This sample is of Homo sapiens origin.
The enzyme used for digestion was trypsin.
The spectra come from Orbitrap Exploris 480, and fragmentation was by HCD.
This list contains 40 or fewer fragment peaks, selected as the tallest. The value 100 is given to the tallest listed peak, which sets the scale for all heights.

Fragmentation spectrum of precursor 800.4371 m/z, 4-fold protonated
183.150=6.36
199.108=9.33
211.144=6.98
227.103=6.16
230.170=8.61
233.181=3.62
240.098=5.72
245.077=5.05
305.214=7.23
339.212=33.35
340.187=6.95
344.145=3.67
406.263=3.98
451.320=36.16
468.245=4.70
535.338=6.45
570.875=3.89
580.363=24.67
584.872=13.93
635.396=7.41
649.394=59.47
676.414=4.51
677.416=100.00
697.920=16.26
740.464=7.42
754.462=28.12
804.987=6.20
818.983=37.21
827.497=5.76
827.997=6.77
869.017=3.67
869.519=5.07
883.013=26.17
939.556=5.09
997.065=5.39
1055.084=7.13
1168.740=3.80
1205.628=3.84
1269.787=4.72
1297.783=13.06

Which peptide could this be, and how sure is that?
- [+304.2071]-TTPRPVIVEPLEQLDDEDGLPEK[+304.2071]	99%

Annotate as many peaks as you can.
y3 677.416; b9^2 649.394; b12^2 818.983; y1 451.320; y3^2 339.212; b11^2 754.462; b13^2 883.013; y2 580.363; b10^2 697.920; b8^2 584.872; b9 1297.783; internal-TP 199.108; tag ion 305.214; internal-PL 211.144; internal-EPL 340.187; b7^2 535.338; internal-PL-CO 183.150; internal-EP 227.103; b15^2 997.065; b14^2 939.556; internal-DE 245.077; a9 1269.787; internal-PLEQ 468.245; b1 406.263; b8 1168.740; internal-LDD 344.145

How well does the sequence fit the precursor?
Compared with the calculated m/z (800.4402), the error amounts to -3.9 ppm.

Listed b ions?
b1, b7, b8, b9, b10, b11, b12, b13, b14 and b15.

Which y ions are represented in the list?
y1, y2 and y3.

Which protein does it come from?
Splicing factor, proline- and glutamine-rich (SFPQ, P23246), residues 440 to 462.